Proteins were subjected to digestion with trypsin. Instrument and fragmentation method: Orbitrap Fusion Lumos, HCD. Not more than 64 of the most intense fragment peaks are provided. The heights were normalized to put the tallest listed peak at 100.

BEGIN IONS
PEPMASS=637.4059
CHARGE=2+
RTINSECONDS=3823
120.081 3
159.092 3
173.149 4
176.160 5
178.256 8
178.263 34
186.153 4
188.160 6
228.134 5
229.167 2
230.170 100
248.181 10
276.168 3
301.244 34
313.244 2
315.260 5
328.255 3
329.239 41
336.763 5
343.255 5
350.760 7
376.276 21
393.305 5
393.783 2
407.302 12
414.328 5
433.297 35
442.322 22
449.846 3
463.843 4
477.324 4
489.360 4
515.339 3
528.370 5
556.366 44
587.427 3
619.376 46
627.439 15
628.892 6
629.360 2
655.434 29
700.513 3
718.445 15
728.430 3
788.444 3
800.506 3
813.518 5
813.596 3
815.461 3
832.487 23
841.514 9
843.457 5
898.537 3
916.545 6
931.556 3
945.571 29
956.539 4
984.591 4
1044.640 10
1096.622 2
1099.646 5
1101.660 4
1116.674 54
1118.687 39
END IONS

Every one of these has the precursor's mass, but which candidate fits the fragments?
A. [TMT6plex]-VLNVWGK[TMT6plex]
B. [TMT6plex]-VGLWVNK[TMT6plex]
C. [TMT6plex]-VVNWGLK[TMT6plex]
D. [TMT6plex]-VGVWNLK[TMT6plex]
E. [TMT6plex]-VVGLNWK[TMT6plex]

Choice A, [TMT6plex]-VLNVWGK[TMT6plex]. For the b and y ions, the match counts are 12 for A, 4 for B, 6 for C, 5 for D and 4 for E.

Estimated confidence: very strong, 99%
Annotation: 159.092 -> W immonium | 228.134 -> LN internal | 230.170 -> cleaved tag | 301.244 -> a1 | 329.239 -> b1 | 376.276 -> y1 | 414.328 -> a2 | 433.297 -> y2 | 442.322 -> b2 | 528.370 -> a3 | 556.366 -> b3 | 619.376 -> y3 | 627.439 -> a4 | 628.892 -> parent-NH3^2+ | 655.434 -> b4 | 718.445 -> y4 | 813.518 -> a5 | 815.461 -> y5-NH3 | 832.487 -> y5 | 841.514 -> b5 | 898.537 -> b6 | 945.571 -> y6